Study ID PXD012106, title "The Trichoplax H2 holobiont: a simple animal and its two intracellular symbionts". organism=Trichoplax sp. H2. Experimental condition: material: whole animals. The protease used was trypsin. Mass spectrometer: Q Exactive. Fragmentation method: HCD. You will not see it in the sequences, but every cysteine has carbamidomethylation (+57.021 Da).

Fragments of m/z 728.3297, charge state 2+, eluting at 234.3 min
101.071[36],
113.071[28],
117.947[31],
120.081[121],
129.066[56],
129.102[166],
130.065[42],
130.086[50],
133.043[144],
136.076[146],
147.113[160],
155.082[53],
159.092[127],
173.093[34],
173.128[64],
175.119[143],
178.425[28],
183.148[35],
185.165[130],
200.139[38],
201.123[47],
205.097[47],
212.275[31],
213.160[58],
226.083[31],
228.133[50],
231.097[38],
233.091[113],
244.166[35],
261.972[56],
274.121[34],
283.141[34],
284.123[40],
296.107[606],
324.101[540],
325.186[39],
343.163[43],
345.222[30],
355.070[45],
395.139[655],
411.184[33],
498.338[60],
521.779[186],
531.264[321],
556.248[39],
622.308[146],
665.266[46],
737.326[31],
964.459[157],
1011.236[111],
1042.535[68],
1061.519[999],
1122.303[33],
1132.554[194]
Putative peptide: CYAPGGLDNFWR
Estimated confidence: 99%
Next best: none
PTMs: only the fixed ones
Formula: C66H90N18O18S
Calculated mass: 1454.6401 Da
Precursor error: +3.2 ppm
Intensity explained: 68%
Bonds covered: 5 of 11
Residues the ladder does not order: C1-Y2, G5-D8, N9-W11
What each peak is: 175.12 is y1 +R, 622.31 is y4 +NFW, 964.46 is y8, 1061.52 is y9 +P, 531.26 is y9^2, 1132.55 is y10 +A, 324.10 is b2 +CY, 395.14 is b3 +A, 133.04 is a1, 296.11 is a2, 155.08 is internal PG, 228.13 is internal GGL, 283.14 is internal APGG, 325.19 is internal PGGL, 343.16 is internal LDN, 120.08 is F immonium, 136.08 is Y immonium, 159.09 is W immonium